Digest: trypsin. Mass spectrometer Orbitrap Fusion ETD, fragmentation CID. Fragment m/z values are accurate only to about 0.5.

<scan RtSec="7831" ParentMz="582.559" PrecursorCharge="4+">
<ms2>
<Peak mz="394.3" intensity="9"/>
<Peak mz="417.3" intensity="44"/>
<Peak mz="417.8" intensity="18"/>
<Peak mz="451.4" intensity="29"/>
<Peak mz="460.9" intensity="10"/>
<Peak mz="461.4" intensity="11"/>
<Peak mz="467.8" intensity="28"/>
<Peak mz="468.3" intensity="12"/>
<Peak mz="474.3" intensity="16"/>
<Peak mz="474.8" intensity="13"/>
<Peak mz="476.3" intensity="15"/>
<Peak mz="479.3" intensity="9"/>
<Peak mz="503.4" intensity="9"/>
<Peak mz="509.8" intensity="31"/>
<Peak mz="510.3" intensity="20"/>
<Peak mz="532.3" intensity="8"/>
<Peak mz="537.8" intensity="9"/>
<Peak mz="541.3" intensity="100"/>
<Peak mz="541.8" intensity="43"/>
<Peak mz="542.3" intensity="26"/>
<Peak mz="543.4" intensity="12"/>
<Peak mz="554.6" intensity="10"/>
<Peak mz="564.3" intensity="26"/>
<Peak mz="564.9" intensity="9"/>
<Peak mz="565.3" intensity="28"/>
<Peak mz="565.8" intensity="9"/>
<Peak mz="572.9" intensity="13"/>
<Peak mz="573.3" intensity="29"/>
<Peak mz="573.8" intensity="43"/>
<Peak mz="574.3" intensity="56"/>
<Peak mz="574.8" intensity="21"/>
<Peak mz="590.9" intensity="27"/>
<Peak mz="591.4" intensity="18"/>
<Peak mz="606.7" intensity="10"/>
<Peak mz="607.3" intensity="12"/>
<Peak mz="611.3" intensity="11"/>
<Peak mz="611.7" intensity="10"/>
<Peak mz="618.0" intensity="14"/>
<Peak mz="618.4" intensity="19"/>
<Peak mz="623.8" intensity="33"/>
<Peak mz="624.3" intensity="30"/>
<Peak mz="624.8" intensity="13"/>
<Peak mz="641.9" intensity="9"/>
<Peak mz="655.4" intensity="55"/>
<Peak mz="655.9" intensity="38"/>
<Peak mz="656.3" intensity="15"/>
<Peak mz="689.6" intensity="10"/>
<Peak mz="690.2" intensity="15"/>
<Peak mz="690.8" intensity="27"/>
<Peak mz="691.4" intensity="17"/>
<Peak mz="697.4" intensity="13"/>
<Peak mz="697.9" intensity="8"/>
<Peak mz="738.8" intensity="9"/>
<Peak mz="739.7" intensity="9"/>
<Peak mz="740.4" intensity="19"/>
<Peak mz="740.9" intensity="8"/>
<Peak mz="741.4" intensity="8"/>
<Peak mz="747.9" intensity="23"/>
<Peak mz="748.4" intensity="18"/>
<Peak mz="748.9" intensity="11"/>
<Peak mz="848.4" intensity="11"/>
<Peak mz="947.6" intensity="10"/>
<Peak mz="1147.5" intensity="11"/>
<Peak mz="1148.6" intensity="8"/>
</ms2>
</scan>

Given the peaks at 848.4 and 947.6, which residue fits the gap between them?
The difference is 99.2, which corresponds to valine (V), residue mass 99.1.

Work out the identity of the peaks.
451.4 [y(1) +K(itraq8)], 417.3 [y(5)++], 541.3 [y(7)++ +FT], 655.4 [y(9)++ +EV], 690.8 [y(10)++ +A], 740.4 [y(11)++ +V], 476.3 [b(4)], 573.3 [b(5) +P], 848.4 [b(7) +FQ], 947.6 [b(8) +V], 509.8 [b(9)++ +A], 1147.5 [b(10) +E], 574.3 [b(10)++], 623.8 [b(11)++ +V], 697.4 [b(12)++ +F], 747.9 [b(13)++ +T], 1148.6 [b(10) isotope]

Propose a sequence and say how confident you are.
FLSQPFQVAEVFTGHMGK(itraq8)
ID confidence: high
Alternatives: -

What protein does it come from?
ATP synthase F(1) complex subunit beta, mitochondrial (ATP5F1B, P06576), residues 463 to 480.

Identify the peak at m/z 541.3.
The m/z 541.3 peak is y(7)++, meaning the last 7 residues (FTGHMGK), charge 2+.

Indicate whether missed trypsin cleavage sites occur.
No, none.

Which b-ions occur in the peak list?
b4, b5, b7, b8, b9, b10, b11, b12 and b13.